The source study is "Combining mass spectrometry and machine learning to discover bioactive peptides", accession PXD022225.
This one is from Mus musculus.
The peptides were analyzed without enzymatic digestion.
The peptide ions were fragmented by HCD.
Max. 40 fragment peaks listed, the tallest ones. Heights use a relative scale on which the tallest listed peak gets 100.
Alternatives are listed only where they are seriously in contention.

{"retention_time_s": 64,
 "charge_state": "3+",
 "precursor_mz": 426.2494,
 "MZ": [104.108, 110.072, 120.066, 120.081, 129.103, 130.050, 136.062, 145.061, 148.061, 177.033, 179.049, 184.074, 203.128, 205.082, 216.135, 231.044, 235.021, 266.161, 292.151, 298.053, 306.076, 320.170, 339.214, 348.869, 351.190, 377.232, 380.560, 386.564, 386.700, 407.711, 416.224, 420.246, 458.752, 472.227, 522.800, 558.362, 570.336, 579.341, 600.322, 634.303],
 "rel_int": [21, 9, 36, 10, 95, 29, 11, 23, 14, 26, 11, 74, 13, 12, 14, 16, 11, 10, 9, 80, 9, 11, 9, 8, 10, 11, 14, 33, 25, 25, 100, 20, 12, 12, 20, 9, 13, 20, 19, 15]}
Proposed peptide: GSRNGKTSKKIT
Posterior probability: 0.99
PTMs: none
Calculated monoisotopic mass: 1275.7259 Da
Precursor error: +0.4 ppm
Matched intensity: 23%
Bond coverage: 7 of 11
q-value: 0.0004
Measured neutral mass: 1275.726 Da
Stretches of unproven order: G1-S2, R3-G5, S8-K9
Marked peaks:
- y1, 120.066
- b2, 145.061
- prec-H2O^3, 420.246
- b10^2, 522.800
- b11^2, 579.341
- b6, 600.322
- b11-H2O^2, 570.336
- b9^2, 458.752
- b5, 472.227
- b7^2, 351.190
- y5-H2O, 558.362
- b6-NH3^2, 292.151
- y6^2, 339.214